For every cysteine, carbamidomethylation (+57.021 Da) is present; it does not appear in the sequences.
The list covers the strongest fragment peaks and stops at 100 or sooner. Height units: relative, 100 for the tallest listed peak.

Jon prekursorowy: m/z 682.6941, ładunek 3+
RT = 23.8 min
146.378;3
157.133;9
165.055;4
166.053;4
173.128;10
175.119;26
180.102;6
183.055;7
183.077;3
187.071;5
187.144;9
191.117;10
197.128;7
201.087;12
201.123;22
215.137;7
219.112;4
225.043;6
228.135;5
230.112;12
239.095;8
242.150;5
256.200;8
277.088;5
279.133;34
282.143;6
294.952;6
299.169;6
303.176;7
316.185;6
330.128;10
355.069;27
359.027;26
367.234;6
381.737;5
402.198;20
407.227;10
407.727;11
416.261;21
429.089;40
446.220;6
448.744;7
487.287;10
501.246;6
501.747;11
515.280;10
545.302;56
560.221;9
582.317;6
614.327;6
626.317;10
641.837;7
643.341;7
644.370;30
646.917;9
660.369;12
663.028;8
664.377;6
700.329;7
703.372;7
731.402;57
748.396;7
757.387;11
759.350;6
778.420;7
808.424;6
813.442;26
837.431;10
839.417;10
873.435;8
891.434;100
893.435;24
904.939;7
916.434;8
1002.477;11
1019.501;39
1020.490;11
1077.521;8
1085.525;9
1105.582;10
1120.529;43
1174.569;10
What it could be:
1. ISSNIQK(ac)ITQCSVEIQR (0.99)
Molecular formula: C85H148N26O30S
Monoisotopic mass: 2045.0575 Da
Precursor error: +1.4 ppm
Share of listed intensity explained: 53%
Cleavages seen: 14 of 16
Protein: Syntaxin-7 (STX7, O15400)
Taxon: Homo sapiens
Precursor neutral mass: 2045.060 Da
Residues the ladder does not order: I1-S2, S3-N4
Assignments:
m/z 173.128: a2
m/z 175.119: y1
m/z 187.144: IT-CO internal
m/z 197.128: IT-H2O internal
m/z 201.123: b2
m/z 215.137: IT internal
m/z 228.135: NI internal
m/z 230.112: TQ internal
m/z 242.150: IQ internal
m/z 299.169: QK(ac) internal
m/z 303.176: y2
m/z 402.198: b4
m/z 407.227: b7++
m/z 416.261: y3
m/z 446.220: y7++
m/z 487.287: a5
m/z 501.246: y8-H2O++
m/z 515.280: b5
m/z 545.302: y4
m/z 626.317: b6-NH3
m/z 643.341: b6
m/z 644.370: y5
m/z 731.402: y6
m/z 757.387: y12-H2O++
m/z 813.442: b7
m/z 891.434: y7
m/z 1019.501: y8
m/z 1120.529: y9

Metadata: In terms of species, the sample is from Homo sapiens. Sample details: run type: fraction series; strain: Jurkat; material: cell lysate; extract: ubiquitinated peptides (COFRADIC enrichment); method: Q Exactive. Protease used: trypsin. Fragmented by HCD.